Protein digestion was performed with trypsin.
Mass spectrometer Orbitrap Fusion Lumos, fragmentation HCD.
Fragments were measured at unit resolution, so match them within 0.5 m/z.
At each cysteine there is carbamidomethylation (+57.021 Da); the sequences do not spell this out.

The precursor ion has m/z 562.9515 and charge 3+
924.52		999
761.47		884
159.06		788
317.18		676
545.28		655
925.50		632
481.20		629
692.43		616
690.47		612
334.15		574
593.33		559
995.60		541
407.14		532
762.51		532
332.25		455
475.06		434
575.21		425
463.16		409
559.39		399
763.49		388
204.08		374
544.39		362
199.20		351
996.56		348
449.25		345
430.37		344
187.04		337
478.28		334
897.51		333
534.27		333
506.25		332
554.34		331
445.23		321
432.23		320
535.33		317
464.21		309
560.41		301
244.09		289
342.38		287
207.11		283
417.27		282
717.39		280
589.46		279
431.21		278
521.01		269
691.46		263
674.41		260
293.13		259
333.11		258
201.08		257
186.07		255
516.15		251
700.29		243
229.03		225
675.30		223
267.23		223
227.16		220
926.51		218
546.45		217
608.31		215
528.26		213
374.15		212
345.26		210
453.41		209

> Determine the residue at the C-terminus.
K, that is, lysine.

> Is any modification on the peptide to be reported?
No modification to report.

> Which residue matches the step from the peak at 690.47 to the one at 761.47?
The difference is 71.00, which corresponds to alanine (A), residue mass 71.04.

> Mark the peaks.
204.08 = y2 +GK, 317.18 = y3 +I, 430.37 = y4 +I, 559.39 = y5 +E, 690.47 = y6 +M, 761.47 = y7 +A, 924.52 = y8 +Y, 995.60 = y9 +A, 593.33 = b5, 692.43 = b6 +V, 332.25 = b3-H2O, 674.41 = b6-H2O, 691.46 = y6 M+1, 762.51 = y7 M+1, 925.50 = y8 M+1, 996.56 = y9 M+1

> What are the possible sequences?
SVYENVAYAMEIIGK
Match probability: 99%

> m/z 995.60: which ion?
You are looking at y9 at m/z 995.60, which corresponds to the last 9 residues (AYAMEIIGK), charge 1+.

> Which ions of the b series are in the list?
b5 and b6.

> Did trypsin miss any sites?
The peptide contains none.